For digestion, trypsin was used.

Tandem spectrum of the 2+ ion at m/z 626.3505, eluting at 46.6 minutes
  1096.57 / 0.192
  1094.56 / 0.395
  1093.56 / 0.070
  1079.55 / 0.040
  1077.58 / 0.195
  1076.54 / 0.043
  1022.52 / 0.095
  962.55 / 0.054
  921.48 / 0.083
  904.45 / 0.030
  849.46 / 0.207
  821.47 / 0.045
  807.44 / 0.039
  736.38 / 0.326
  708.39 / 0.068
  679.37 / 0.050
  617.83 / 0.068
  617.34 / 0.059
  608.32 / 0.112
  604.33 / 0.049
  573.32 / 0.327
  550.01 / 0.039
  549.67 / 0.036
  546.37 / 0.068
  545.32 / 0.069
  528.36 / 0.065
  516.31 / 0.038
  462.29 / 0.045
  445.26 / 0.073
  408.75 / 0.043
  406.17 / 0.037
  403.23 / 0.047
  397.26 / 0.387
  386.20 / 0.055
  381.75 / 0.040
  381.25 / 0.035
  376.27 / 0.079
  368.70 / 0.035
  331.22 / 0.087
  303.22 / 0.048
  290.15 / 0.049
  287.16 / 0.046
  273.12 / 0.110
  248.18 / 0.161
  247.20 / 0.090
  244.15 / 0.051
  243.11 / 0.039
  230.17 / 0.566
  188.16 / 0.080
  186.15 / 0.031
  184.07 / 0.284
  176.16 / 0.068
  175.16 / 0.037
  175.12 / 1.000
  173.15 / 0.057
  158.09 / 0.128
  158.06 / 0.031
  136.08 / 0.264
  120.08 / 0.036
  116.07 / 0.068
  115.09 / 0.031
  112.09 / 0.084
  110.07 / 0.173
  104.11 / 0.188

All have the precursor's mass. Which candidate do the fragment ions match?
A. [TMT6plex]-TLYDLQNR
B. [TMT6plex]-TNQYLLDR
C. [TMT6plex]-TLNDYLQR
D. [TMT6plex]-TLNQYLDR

B fits best. Matches (b and y ions) = 4 for A, 14 for B, 4 for C and 8 for D.

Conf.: 99%
Identified fragments:
m/z 112.09: Imm-R-NH3
m/z 136.08: Imm-Y
m/z 158.09: y1-NH3
m/z 175.12: y1
m/z 230.17: cleaved tag
m/z 243.11: int. NQ
m/z 273.12: y2-NH3
m/z 290.15: y2
m/z 303.22: a1
m/z 331.22: b1
m/z 386.20: y3-NH3
m/z 403.23: y3
m/z 406.17: int. NQY
m/z 445.26: b2
m/z 516.31: y4
m/z 545.32: a3
m/z 573.32: b3
m/z 617.34: prec-H2O^2
m/z 617.83: prec-NH3^2
m/z 679.37: y5
m/z 708.39: a4
m/z 736.38: b4
m/z 807.44: y6
m/z 821.47: a5
m/z 849.46: b5
m/z 904.45: y7-NH3
m/z 921.48: y7
m/z 962.55: b6
m/z 1077.58: b7